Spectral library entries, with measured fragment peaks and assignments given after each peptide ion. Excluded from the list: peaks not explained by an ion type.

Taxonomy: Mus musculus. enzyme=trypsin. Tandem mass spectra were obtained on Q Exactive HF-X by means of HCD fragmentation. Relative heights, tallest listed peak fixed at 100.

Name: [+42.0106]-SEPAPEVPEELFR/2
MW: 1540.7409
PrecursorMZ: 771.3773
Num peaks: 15
120.081 86 imm F
241.082 17 b2-H2O
326.172 34 PEV internal
356.146 34 b3
395.192 10 EPAP internal
427.181 5 b4
435.273 6 y3
494.265 5 PAPEV internal
558.289 34 y9++
790.410 100 y6
889.483 20 y7
1018.520 11 y8
1115.575 81 y9
1186.613 10 y10
1283.667 9 y11
Confidence in the match: near certain, 99%

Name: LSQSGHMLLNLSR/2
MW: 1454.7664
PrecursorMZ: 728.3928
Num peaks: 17
101.072 43 imm Q
110.072 100 imm H
175.119 59 y1
201.124 38 b2
311.172 11 b3-H2O
375.236 9 y3
489.283 22 y4
492.274 24 y8++
564.303 18 y10++
602.363 32 y5
619.329 20 y11-H2O++
619.822 33 y11-NH3++
671.848 46 y12++
846.488 48 y7
983.547 21 y8
1040.571 30 y9
1127.600 36 y10
Confidence in the match: near certain, 99%